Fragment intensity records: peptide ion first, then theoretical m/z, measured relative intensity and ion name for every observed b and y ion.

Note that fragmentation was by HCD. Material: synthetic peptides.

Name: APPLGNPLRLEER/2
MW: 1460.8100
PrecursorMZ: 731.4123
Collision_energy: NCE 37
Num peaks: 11
169.097 500 b2
175.119 999 y1
266.150 210 b3
304.162 791 y2
456.767 114 y7++
550.298 152 b6
647.367 165 y11++
695.894 580 y12++
1158.663 277 b11
1287.706 168 b12
1293.727 222 y11

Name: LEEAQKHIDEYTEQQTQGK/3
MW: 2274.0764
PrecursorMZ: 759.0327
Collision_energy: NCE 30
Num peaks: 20
147.113 185 y1
204.134 387 y2
243.134 999 b2
332.193 214 y3
372.177 205 b3
433.241 351 y4
532.772 622 b9++
561.299 350 y5
597.293 287 b10++
678.825 177 b11++
689.358 424 y6
729.349 218 b12++
788.866 267 y13++
818.400 940 y7
919.448 651 y8
952.461 384 y16++
1016.982 921 y17++
1082.511 449 y9
1211.554 205 y10
1326.581 183 y11

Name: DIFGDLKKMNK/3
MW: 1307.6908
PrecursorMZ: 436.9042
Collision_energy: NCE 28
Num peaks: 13
147.113 274 y1
229.118 113 b2
261.156 29 y2
381.239 87 y6++
392.196 45 y3
438.752 45 y7++
467.263 237 y8++
520.291 72 y4
540.797 999 y9++
648.386 50 y5
761.470 32 y6
876.497 30 y7
933.519 29 y8

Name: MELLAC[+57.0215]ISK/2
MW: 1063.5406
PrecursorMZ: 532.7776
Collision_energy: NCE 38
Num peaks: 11
147.113 92 y1
234.145 399 y2
261.090 999 b2
347.229 251 y3
374.174 160 b3
507.260 346 y4
558.296 4 b5
578.297 523 y5
691.381 323 y6
804.465 254 y7
933.507 77 y8

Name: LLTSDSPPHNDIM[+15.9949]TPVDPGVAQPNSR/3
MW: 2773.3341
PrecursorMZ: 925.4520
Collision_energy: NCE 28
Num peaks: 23
175.119 25 y1
227.175 112 b2
328.223 33 b3
463.246 193 y9++
473.247 175 y4
520.760 36 y10++
530.282 22 b5
601.305 56 y5
617.314 33 b6
618.820 90 y12++
669.344 33 y13++
672.342 164 y6
769.861 19 b14++
771.411 33 y7
828.432 59 y8
925.485 999 y9
1040.512 163 y10
1079.521 29 y20++
1236.633 107 y12
1290.632 40 b12
1337.681 24 y13
1437.668 31 b13
1538.716 54 b14

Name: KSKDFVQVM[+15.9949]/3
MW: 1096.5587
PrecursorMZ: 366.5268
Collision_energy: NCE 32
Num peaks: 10
166.053 999 y1
216.134 256 b2
265.122 85 y2
303.666 29 b5++
344.229 55 b3
353.200 97 b6++
459.256 72 b4
606.325 96 b5
705.393 138 b6
833.452 86 b7

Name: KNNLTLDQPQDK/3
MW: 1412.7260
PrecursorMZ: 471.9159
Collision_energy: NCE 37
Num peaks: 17
147.113 120 y1
243.145 68 b2
244.129 127 y4++
262.140 286 y2
286.164 28 b5++
357.188 247 b3
390.198 117 y3
470.272 171 b4
487.251 999 y4
571.320 193 b5
615.310 58 y5
684.404 60 b6
730.337 192 y6
799.431 74 b7
843.421 75 y7
927.489 7 b8
944.468 8 y8

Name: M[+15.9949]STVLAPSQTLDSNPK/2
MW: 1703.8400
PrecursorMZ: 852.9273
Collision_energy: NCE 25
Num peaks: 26
235.075 84 b2
244.166 27 y2
336.122 42 b3
358.208 11 y3
435.191 114 b4
445.241 25 y4
543.775 19 y10++
548.275 124 b5
560.267 16 y5
579.293 14 y11++
619.312 170 b6
635.836 8 y12++
673.352 11 y6
685.370 5 y13++
735.894 4 y14++
774.399 21 y7
902.458 10 y8
931.455 9 b9
989.490 22 y9
1086.543 999 y10
1157.580 443 y11
1260.614 3 b12
1270.664 282 y12
1369.732 56 y13
1461.689 4 b14
1470.780 18 y14

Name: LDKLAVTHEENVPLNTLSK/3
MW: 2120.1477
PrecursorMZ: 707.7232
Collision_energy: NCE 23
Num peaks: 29
229.118 215 b2
234.145 54 y2
357.213 106 b3
386.732 187 y7++
439.758 61 b8++
448.277 13 y4
470.297 127 b4
504.280 114 b9++
541.334 67 b5
562.320 22 y5
568.801 153 b10++
625.822 270 b11++
640.403 76 b6
675.357 999 b12++
690.859 85 y12++
741.383 117 y13++
772.456 955 y7
790.918 150 y14++
826.436 414 y15++
871.525 63 y8
878.509 18 b8
882.978 415 y16++
944.512 28 b17++
947.026 100 y17++
985.568 64 y9
1004.539 27 y18++
1114.610 58 y10
1243.653 23 y11
1349.706 61 b12